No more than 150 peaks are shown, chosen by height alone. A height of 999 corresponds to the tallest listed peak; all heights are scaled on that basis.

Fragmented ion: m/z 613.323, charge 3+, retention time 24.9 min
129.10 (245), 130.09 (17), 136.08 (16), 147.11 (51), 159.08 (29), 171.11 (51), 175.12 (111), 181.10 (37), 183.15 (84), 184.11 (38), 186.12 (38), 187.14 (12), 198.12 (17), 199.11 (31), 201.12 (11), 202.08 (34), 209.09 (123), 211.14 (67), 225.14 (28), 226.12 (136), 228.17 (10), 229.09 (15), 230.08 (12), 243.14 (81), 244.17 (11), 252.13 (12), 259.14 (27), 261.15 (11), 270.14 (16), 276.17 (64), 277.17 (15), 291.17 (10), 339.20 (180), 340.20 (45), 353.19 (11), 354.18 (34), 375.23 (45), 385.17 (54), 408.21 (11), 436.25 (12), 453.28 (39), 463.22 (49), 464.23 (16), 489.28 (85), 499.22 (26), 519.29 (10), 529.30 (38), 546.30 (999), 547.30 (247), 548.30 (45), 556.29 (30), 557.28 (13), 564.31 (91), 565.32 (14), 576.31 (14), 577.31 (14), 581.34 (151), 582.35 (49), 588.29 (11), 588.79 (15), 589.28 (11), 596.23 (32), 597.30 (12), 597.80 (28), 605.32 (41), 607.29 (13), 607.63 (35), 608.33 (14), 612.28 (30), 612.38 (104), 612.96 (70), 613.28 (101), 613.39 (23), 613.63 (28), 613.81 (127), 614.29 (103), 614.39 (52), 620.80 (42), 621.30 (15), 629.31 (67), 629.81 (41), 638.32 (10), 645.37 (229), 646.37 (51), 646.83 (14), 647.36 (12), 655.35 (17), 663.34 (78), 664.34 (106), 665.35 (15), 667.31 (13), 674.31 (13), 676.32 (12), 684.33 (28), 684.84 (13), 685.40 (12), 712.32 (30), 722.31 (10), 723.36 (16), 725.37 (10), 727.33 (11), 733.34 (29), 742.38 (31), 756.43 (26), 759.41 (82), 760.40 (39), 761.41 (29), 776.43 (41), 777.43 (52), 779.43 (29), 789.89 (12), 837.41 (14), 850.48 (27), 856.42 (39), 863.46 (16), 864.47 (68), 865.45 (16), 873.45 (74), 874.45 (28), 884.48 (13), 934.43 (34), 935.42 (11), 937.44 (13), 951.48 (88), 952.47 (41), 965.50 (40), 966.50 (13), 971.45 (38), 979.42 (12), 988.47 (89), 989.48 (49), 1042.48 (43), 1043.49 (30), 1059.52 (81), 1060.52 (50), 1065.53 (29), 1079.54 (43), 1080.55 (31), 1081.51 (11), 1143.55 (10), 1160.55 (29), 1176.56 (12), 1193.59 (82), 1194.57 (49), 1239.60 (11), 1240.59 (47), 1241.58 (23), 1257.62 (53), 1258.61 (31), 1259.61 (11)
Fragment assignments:
| m/z | ion |
|---|---|
| 175.12 | y1 |
| 276.17 | y2 |
| 375.23 | y3 |
| 489.28 | y4 |
| 546.30 | y5 |
| 645.37 | y6 |
| 759.41 | y7 |
| 873.45 | y8 |
| 988.47 | y9 |
| 1059.52 | y10 |
| 1160.55 | y11 |
| 1257.62 | y12 |
| 629.31 | y12 2+ |
| 243.14 | b2 |
| 453.28 | b4 |
| 581.34 | b5 |
| 291.17 | b5 2+ |
| 779.43 | b7 |
| 850.48 | b8 |
| 965.50 | b9 |
| 1079.54 | b10 |
| 1193.59 | b11 |
| 597.30 | b11 2+ |
| 646.83 | b12 2+ |
| 259.14 | y2-NH3 |
| 742.38 | y7-NH3 |
| 856.42 | y8-NH3 |
| 971.45 | y9-NH3 |
| 1042.48 | y10-NH3 |
| 1143.55 | y11-NH3 |
| 1239.60 | y12-H2O |
| 1240.59 | y12-NH3 |
| 620.80 | y12-NH3 2+ |
| 684.33 | y13-H2O 2+ |
| 789.89 | y15-NH3 2+ |
| 225.14 | b2-H2O |
| 226.12 | b2-NH3 |
| 436.25 | b4-NH3 |
| 564.31 | b5-NH3 |
| 1176.56 | b11-NH3 |
| 588.29 | b11-H2O 2+ |
| 588.79 | b11-NH3 2+ |
| 638.32 | b12-NH3 2+ |
| 723.36 | b14-H2O 2+ |
| 171.11 | internal PT-CO |
| 181.10 | internal PT-H2O |
| 183.15 | internal PI-CO |
| 199.11 | internal PT |
| 201.12 | internal VT |
| 202.08 | internal DN-CO |
| 211.14 | internal PI |
| 229.09 | internal NN |
| 230.08 | internal DN |
| 252.13 | internal PTA-H2O |
| 270.14 | internal PTA |
| 339.20 | internal PIQ |
| 385.17 | internal PTAD |
| 499.22 | internal PTADN |
| 340.20 | internal PIQ M+1 |
| 547.30 | y5 M+1 |
| 548.30 | y5 M+2 |
| 565.32 | b5-NH3 M+1 |
| 582.35 | b5 M+1 |
| 589.28 | b11-NH3 2+ M+1 |
| 621.30 | y12-NH3 2+ M+1 |
| 629.81 | y12 2+ M+1 |
| 646.37 | y6 M+1 |
| 684.84 | y13-H2O 2+ M+1 |
| 874.45 | y8 M+1 |
| 966.50 | b9 M+1 |
| 989.48 | y9 M+1 |
| 1043.49 | y10-NH3 M+1 |
| 1060.52 | y10 M+1 |
| 1080.55 | b10 M+1 |
| 1258.61 | y12 M+1 |
| 1259.61 | y12 M+2 |
Sequences that fit: {"NKPIQPTADNNVGNVTR": "95%"}
Modifications: none
Share of listed intensity explained: 63%
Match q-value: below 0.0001
Probable co-eluting peptide: SANSSLSISSNR (2+), giving b2 159.08, y4 463.22, y5 576.31, y6 663.34, y7 776.43, y8 863.46

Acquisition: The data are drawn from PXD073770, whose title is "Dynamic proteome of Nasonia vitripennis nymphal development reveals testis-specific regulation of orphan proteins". The origin of the sample is Nasonia vitripennis. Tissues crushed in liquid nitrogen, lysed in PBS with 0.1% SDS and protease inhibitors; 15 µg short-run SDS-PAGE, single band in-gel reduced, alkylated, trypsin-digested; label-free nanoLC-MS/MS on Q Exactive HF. Enzyme used for proteolysis: trypsin. The measurements were made on Q Exactive HF.